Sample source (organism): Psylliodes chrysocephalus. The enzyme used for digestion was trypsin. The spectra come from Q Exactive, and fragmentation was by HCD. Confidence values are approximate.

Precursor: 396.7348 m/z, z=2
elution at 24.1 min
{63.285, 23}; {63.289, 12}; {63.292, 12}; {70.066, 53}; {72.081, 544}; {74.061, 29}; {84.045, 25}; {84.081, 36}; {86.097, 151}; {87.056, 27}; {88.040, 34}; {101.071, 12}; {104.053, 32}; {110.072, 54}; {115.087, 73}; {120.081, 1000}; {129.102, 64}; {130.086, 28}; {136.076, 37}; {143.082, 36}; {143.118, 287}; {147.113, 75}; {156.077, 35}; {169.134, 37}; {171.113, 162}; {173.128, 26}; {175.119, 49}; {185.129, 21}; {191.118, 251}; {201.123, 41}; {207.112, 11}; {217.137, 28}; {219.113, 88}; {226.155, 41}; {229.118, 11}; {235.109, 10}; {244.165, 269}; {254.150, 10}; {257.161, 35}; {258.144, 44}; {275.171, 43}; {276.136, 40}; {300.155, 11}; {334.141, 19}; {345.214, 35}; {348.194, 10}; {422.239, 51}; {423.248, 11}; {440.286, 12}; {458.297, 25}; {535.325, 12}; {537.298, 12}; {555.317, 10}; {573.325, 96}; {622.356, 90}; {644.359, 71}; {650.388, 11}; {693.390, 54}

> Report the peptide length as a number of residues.
Residues: 7.

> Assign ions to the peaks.
147.11: y(1) +K
275.17: y(2) +Q
422.24: y(3) +F
535.33: y(4) +L
622.36: y(5) +S
693.39: y(6) +A
171.11: b(2) +VA
258.14: b(3) +S
129.10: y(1)-H2O
130.09: y(1)-NH3
257.16: y(2)-H2O
143.12: a(2)
173.13: SL-CO internal
201.12: SL internal
276.14: FQ internal
348.19: SLF internal
72.08: immonium V
84.05: immonium Q-NH3
84.08: immonium K-NH3
86.10: immonium L/I
101.07: immonium Q
120.08: immonium F

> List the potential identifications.
VASLFQK
Estimated confidence: 0.99
Also possible: none close

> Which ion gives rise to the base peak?
mz=120.081; ion=immonium F; description=the immonium ion of phenylalanine

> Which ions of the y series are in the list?
y1, y2, y3, y4, y5 and y6.

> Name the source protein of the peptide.
Hydroxysteroid dehydrogenase-like protein 2 (PSYICH_LOCUS8619, A0A9P0GF12), residues 308 to 314.